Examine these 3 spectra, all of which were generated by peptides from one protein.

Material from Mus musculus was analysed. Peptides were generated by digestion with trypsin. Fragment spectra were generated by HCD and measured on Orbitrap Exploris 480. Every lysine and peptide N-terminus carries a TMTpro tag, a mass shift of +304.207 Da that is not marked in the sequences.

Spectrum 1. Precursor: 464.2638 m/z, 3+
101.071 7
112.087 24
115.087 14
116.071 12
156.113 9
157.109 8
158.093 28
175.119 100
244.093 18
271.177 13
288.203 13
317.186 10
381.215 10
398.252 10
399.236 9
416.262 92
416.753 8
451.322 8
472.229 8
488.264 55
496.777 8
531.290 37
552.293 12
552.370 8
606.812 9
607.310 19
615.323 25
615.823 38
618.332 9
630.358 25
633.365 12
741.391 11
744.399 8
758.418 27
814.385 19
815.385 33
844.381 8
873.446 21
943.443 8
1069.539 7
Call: GRDQVDQLR [firm]
Fragment assignments: 101.071 -> imm. Q | 112.087 -> imm. R-NH3 | 157.109 -> y1-H2O | 158.093 -> y1-NH3 | 175.119 -> y1 | 244.093 -> internal DQ | 271.177 -> y2-NH3 | 288.203 -> y2 | 317.186 -> b3^2 | 381.215 -> b4^2 | 398.252 -> y3-H2O | 399.236 -> y3-NH3 | 416.262 -> y3 | 488.264 -> b6^2 | 531.290 -> y4 | 552.293 -> b7^2 | 630.358 -> y5 | 633.365 -> b3 | 741.391 -> y6-NH3 | 744.399 -> b4-NH3 | 758.418 -> y6 | 873.446 -> y7

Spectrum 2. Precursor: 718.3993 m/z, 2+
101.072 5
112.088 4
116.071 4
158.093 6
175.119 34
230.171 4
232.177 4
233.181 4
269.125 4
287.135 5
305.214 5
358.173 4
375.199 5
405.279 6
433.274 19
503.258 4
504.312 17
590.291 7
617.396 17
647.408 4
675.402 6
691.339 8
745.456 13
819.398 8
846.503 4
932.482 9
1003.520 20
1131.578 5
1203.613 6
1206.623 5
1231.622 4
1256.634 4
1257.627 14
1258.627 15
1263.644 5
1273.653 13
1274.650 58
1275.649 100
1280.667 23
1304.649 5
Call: QALQTSQAER [firm]
Fragment assignments: 101.072 -> imm. Q | 112.088 -> imm. R-NH3 | 158.093 -> y1-NH3 | 175.119 -> y1 | 287.135 -> y2-NH3 | 305.214 -> whole tag | 358.173 -> y3-NH3 | 375.199 -> y3 | 405.279 -> a1 | 433.274 -> b1 | 503.258 -> y4 | 504.312 -> b2 | 590.291 -> y5 | 617.396 -> b3 | 691.339 -> y6 | 745.456 -> b4 | 819.398 -> y7 | 846.503 -> b5 | 932.482 -> y8 | 1003.520 -> y9

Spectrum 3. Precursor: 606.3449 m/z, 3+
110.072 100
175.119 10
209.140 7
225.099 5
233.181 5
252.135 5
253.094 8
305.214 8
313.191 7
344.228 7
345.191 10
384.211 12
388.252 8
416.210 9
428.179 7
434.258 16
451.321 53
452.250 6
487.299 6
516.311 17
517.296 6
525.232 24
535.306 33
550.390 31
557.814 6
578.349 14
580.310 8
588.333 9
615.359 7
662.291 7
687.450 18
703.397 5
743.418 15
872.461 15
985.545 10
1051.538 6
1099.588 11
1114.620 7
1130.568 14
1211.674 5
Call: ETAPPGSADHVK [firm]
Fragment assignments: 110.072 -> imm. H | 225.099 -> internal DH-CO | 252.135 -> internal PPG | 253.094 -> internal DH | 305.214 -> whole tag | 344.228 -> y3^2 | 428.179 -> internal PGSAD | 434.258 -> b1 | 451.321 -> y1 | 517.296 -> b2-H2O | 525.232 -> internal PPGSAD | 535.306 -> b2 | 550.390 -> y2 | 557.814 -> y8^2 | 578.349 -> a3 | 588.333 -> b3-H2O | 687.450 -> y3 | 703.397 -> b4 | 1114.620 -> y8 | 1130.568 -> b9 | 1211.674 -> y9

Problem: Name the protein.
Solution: Cingulin (Cgn, P59242).

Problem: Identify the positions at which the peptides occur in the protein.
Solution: ETAPPGSADHVK (292-303), QALQTSQAER (908-917), GRDQVDQLR (983-991).

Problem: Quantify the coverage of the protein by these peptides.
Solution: Sequence coverage: 31/1191 residues, 3%.